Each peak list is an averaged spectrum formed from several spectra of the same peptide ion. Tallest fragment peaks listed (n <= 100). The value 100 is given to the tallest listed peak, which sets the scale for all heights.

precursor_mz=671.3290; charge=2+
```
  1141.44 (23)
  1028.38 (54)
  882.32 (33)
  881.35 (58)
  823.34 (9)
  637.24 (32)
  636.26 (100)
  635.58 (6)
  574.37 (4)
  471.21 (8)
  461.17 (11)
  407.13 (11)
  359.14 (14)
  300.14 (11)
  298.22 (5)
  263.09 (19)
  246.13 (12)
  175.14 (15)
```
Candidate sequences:
- SLLFMNPDNYK, probability 90%
Modified residues: none; Theoretical neutral mass: 1340.6435 Da; Residues whose order the peaks leave open: S1-L2, M5-N6, P7-K11
Explained peaks: y3-NH3 = 407.13 | b4 = 461.17 | b5-H2O = 574.37 | y5 = 636.26 | y5 13C = 637.24 | y7 = 881.35 | y7 13C = 882.32 | y8 = 1028.38 | y9 = 1141.44

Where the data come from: Sample source (organism): Zea mays. The experiment used HCD for fragmentation. Fragment masses are of low resolution, good to about 0.5 m/z.